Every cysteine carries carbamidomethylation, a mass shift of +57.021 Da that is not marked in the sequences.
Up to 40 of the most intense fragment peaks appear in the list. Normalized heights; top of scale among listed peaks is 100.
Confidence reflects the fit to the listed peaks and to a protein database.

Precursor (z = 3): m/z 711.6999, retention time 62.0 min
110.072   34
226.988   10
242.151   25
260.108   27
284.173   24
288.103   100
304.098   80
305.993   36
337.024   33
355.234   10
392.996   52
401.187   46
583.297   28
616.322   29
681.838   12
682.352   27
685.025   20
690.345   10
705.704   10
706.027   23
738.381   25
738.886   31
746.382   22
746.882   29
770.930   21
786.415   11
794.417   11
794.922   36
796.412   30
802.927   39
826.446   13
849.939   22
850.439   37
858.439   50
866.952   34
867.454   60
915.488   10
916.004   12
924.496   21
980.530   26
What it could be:
1. (+43.01)-Q(+0.98)MLQLLMNHLANVANNHK (confidence 0.98)
PTMs: carbamylation on the N-terminus and deamidation on Q1 | Molecular formula: C90H149N29O27S2 | Cleavages seen: 11 of 17 | Taxon: Homo sapiens | Observed mass: 2132.078 Da | Residues the ladder does not order: Q1-M2, L3-Q4, N8-H9, A14-N16, H17-K18
Peak labels:
110.072   34 imm H
226.988   10 ?
242.151   25 internal LQ
260.108   27 ?
284.173   24 y2
288.103   100 ?
304.098   80 b2
305.993   36 ?
337.024   33 ?
355.234   10 internal LQL
392.996   52 ?
401.187   46 ?
583.297   28 y5
616.322   29 y11++
681.838   12 y12++
682.352   27 y6
685.025   20 ?
690.345   10 ?
705.704   10 p-H2O+++
706.027   23 p-NH3+++
738.381   25 y13++
738.886   31 y13++ M+1
746.382   22 ?
746.882   29 ?
770.930   21 ?
786.415   11 y14-NH3++
794.417   11 ?
794.922   36 y14++
796.412   30 y7
802.927   39 ?
826.446   13 ?
849.939   22 ?
850.439   37 y15-NH3++
858.439   50 ?
866.952   34 ?
867.454   60 y8
915.488   10 y16++
916.004   12 ?
924.496   21 ?
980.530   26 y9

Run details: This one is from Homo sapiens. Protease: trypsin. Precursor fragmentation: HCD.